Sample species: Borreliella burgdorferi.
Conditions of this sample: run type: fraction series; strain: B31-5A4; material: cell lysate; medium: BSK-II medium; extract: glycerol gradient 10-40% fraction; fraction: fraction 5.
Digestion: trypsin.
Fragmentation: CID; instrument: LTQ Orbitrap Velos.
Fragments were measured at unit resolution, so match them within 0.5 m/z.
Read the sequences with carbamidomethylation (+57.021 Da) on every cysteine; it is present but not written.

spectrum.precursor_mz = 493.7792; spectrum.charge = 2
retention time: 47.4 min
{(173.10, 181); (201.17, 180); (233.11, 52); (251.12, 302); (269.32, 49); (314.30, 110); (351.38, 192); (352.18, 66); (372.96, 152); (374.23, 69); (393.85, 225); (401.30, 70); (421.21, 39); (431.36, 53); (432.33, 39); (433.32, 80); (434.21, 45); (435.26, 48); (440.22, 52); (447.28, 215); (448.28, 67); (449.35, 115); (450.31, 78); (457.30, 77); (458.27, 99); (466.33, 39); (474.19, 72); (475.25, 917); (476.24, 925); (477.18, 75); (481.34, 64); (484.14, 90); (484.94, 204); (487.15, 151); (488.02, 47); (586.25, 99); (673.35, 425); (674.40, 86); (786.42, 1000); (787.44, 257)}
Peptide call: SIISPQDVK (confidence 98%)
Mods: none
Formula: C43H75N11O15
Calculated monoisotopic mass: 985.5444 Da
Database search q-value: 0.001
From protein: Elongation factor Ts (tsf, O51148)
Stretches of unproven order: S1-I2, P5-K9
Matched peaks:
ion	m/z
y7	786.42
y6	673.35
y7 iso1	787.44
y7++	393.85
prec-H2O++	484.94
a2	173.10
b2	201.17
b3	314.30
y5	586.25
y6 iso1	674.40
b4	401.30